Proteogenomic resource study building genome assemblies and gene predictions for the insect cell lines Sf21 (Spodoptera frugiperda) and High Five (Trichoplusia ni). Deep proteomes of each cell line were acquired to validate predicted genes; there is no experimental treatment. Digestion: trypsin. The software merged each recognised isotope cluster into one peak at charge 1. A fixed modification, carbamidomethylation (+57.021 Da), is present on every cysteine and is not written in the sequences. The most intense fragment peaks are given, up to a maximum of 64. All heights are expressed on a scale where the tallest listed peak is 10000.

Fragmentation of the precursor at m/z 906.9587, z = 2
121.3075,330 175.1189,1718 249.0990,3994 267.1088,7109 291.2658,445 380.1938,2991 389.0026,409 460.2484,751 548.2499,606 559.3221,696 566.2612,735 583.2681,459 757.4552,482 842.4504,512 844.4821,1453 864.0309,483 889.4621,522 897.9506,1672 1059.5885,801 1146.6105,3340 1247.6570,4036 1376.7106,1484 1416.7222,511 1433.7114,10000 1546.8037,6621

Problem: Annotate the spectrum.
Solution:
175.12,y1 +R
460.25,y4 +AVD
559.32,y5 +V
757.46,y7 +VV
844.48,y8 +S
1059.59,y10 +SQ
1146.61,y11 +S
1247.66,y12 +T
1376.71,y13 +E
1433.71,y14 +G
1546.80,y15 +I
842.45,y16^2+ +H
267.11,b2 +EH
380.19,b3 +I
566.26,b5 +GE
1416.72,y14-17
249.10,b2-18
548.25,b5-18
897.95,p-18^2+

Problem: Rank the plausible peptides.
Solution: EHIGETSSQSVVVAVDR - very strong, 99%

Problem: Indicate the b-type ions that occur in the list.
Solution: b2, b3 and b5.

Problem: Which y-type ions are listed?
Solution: y1, y4, y5, y7, y8, y10, y11, y12, y13, y14, y15 and y16.

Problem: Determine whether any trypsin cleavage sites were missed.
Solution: None.